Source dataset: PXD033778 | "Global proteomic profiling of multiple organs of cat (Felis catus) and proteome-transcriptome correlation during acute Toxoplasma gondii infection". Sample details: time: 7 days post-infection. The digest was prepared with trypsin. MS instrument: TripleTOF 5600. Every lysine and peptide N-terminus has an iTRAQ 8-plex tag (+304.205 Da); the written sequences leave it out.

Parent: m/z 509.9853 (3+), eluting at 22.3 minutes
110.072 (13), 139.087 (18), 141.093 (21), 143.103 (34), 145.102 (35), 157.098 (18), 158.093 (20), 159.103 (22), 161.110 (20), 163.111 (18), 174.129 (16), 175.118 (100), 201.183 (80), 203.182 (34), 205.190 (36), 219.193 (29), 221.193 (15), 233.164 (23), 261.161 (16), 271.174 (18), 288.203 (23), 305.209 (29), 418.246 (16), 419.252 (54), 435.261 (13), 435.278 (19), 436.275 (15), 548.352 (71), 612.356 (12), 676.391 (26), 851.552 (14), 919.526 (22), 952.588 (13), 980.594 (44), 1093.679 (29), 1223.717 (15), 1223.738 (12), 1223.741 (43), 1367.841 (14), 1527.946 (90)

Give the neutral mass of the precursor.
That works out to 1526.934 Da: (m/z − 1.00728) × 3.

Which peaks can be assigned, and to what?
- y1, 175.118
- precursor, 1527.946
- y4, 548.352
- b1, 419.252
- b3, 980.594
- tag ion, 305.209
- b4, 1093.679
- y2, 288.203
- y1-NH3, 158.093
- y2-NH3, 271.174
- y3-NH3, 418.246
- b5-NH3, 1223.717
- b2, 851.552

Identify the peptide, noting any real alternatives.
NKEIFLR
Certainty: 99%